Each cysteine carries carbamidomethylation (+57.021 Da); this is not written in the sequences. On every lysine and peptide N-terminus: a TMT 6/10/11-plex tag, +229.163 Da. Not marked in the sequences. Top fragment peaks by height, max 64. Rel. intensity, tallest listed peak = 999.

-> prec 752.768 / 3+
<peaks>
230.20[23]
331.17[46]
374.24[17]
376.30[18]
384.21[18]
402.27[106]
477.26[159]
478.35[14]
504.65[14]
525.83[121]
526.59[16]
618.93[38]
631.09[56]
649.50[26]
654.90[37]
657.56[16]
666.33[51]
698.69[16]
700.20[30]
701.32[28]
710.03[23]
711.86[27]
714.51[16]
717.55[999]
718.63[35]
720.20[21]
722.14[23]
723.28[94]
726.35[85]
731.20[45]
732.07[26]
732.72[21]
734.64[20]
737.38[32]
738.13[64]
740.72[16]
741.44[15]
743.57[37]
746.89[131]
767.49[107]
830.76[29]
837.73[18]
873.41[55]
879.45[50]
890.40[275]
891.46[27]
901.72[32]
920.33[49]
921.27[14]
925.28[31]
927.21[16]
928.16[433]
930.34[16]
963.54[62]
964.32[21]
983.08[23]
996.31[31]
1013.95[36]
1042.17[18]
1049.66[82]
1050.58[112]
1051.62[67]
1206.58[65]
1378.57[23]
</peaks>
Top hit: TAPPPKPLASDMDTK (prob. 0.99)
Formula: C92[13C]12H173N20[15N]3O29S
Calculated mass: 2255.2804 Da
Share of listed intensity explained: 48%
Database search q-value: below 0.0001
From protein: RIMS-binding protein 2 (Rimbp2, Q80U40)
Observed mass: 2255.282 Da
Peak identities: 928.16 y13²⁺, 890.40 b13²⁺, 477.26 y2, 746.89 precursor-H2O³⁺, 525.83 b6²⁺, 1050.58 b6, 767.49 b11²⁺, 402.27 b2, 723.28 y4, 1051.62 b6 13C, 1206.58 y9, 963.54 y14²⁺, 631.09 b8²⁺, 666.33 b9²⁺, 879.45 y12²⁺, 331.17 b1, 925.28 y6, 996.31 y7, 710.03 b10²⁺, 478.35 y2 13C

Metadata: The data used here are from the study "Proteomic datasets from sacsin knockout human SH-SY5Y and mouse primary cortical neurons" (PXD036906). Organism of origin: Mus musculus. Digested with trypsin. Fragmentation type: CID. MS2 resolution: low (0.5 m/z tolerance).